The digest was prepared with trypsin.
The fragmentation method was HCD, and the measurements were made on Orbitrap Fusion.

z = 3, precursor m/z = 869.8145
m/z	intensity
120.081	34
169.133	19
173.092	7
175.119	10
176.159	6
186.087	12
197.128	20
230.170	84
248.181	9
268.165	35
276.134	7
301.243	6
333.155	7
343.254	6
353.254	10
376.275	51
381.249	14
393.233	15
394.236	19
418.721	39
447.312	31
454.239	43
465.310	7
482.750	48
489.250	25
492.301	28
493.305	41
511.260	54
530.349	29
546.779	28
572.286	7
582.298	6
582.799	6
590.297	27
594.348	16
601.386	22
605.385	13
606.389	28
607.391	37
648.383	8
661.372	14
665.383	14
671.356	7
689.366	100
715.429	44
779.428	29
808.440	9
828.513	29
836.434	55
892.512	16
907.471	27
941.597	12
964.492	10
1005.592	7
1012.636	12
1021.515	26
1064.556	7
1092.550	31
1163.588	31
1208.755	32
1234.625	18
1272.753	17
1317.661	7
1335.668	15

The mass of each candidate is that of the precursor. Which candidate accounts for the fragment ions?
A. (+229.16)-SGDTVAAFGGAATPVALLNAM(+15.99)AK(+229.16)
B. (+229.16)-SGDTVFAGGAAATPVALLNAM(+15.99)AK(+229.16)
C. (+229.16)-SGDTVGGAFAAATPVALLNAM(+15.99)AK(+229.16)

The answer is (+229.16)-SGDTVFAGGAAATPVALLNAM(+15.99)AK(+229.16), option B.

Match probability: 99%
Peak labels: Imm-F 120.08, PV-CO internal 169.13, AT internal 173.09, NA internal 186.09, PV internal 197.13, cleaved tag 230.17, PVA internal 268.17, FAG internal 276.13, FAGG internal 333.16, y1 376.28, PVAL internal 381.25, y2 447.31, b3 489.25, y3-CH4SO 530.35, b4-H2O 572.29, b4 590.30, y3 594.35, y4-CH4SO 601.39, a5 661.37, y4 665.38, b5-H2O 671.36, b5 689.37, y5-CH4SO 715.43, y5 779.43, a6 808.44, y6-CH4SO 828.51, b6 836.43, y6 892.51, b7 907.47, y7-CH4SO 941.60, b8 964.49, y7 1005.59, y8-CH4SO 1012.64, b9 1021.52, a10 1064.56, b10 1092.55, b11 1163.59, y10-CH4SO 1208.76, b12 1234.63, y10 1272.75, b13-H2O 1317.66, b13 1335.67